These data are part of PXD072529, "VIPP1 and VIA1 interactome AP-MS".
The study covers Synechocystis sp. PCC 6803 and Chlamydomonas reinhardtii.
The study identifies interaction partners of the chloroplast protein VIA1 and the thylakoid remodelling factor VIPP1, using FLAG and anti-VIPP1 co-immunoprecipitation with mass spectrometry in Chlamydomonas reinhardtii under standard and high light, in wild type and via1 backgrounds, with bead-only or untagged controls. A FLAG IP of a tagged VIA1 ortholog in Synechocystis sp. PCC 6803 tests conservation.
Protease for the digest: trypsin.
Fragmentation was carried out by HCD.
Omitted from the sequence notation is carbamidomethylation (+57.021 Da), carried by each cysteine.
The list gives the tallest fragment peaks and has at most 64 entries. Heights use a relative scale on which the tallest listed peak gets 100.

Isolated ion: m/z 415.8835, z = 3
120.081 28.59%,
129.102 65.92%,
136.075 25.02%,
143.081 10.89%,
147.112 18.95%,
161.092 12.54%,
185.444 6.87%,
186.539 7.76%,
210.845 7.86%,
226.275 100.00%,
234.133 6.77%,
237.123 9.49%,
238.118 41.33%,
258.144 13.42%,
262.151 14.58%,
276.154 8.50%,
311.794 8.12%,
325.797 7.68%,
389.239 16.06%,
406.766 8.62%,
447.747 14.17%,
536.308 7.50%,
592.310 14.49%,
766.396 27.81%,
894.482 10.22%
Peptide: STYKETFLEK (99%)
Molecular formula: C57H88N12O19
Theoretical neutral mass: 1244.6289 Da
Mass error: -0.2 ppm
Intensity explained: 50%
Bond coverage: 6 of 9
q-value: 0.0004
Source protein: dihydrolipoyllysine-residue succinyltransferase (CHLRE_07g343700v5, A8ITS8)
Residues: 263-272
Measured neutral mass: 1244.629 Da
Stretches of unproven order: S1-Y3, E5-T6
Fragment matches: imm. F 120.081; y1-H2O 129.102; imm. Y 136.075; y1 147.112; a2 161.092; y2-H2O 258.144; y2 276.154; y3 389.239; y7^2 447.747; y4 536.308; y6 766.396; y7 894.482